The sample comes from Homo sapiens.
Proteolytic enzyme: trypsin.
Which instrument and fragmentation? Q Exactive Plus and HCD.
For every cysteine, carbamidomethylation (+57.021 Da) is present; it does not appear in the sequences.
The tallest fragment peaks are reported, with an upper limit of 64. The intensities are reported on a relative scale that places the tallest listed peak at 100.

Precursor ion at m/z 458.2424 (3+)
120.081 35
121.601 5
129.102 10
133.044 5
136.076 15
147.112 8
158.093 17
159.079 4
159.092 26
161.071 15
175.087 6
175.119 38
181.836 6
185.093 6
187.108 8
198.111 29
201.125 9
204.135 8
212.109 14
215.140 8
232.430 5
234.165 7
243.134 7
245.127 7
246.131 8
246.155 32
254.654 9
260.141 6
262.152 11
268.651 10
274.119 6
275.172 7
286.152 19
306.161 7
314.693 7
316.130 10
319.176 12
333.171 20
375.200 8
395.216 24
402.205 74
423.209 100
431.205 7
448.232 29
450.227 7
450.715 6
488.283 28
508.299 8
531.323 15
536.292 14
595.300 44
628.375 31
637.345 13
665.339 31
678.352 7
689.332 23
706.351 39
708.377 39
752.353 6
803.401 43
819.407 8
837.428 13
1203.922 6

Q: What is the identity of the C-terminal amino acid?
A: R, that is, arginine.

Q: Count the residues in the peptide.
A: 10 residues long.

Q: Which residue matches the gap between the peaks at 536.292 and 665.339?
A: The gap amounts to 129.047; the matching residue is glutamate (E) at residue mass 129.043.

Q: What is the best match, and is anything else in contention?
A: REHLELFWSR
P(correct): 0.99

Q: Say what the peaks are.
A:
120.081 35 immonium F
121.601 5 none
129.102 10 none
133.044 5 none
136.076 15 none
147.112 8 none
158.093 17 y1-NH3
159.079 4 none
159.092 26 immonium W
161.071 15 none
175.087 6 none
175.119 38 y1
181.836 6 none
185.093 6 none
187.108 8 none
198.111 29 none
201.125 9 none
204.135 8 none
212.109 14 b3^2
215.140 8 internal LE-CO
232.430 5 none
234.165 7 none
243.134 7 internal LE
245.127 7 y2-NH3
246.131 8 none
246.155 32 none
254.654 9 none
260.141 6 b4-NH3^2
262.152 11 y2
268.651 10 b4^2
274.119 6 internal WS
275.172 7 none
286.152 19 b2
306.161 7 none
314.693 7 none
316.130 10 none
319.176 12 none
333.171 20 b5^2
375.200 8 none
395.216 24 a3
402.205 74 none
423.209 100 b3
431.205 7 y3-NH3
448.232 29 y3
450.227 7 none
450.715 6 none
488.283 28 none
508.299 8 a4
531.323 15 none
536.292 14 b4
595.300 44 y4
628.375 31 none
637.345 13 a5
665.339 31 b5
678.352 7 none
689.332 23 none
706.351 39 none
708.377 39 y5
752.353 6 none
803.401 43 none
819.407 8 y6-H2O
837.428 13 y6
1203.922 6 none

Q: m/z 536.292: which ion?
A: The peak at m/z 536.292 is assigned to b4, which represents the first 4 residues (REHL), charge 1+.

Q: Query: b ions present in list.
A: b2, b3, b4 and b5.

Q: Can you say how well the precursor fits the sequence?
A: Using the theoretical m/z of 458.2422, one obtains an error of +0.4 ppm.

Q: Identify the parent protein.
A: Clathrin heavy chain 1 (CLTC, Q00610), residues 1333 to 1342.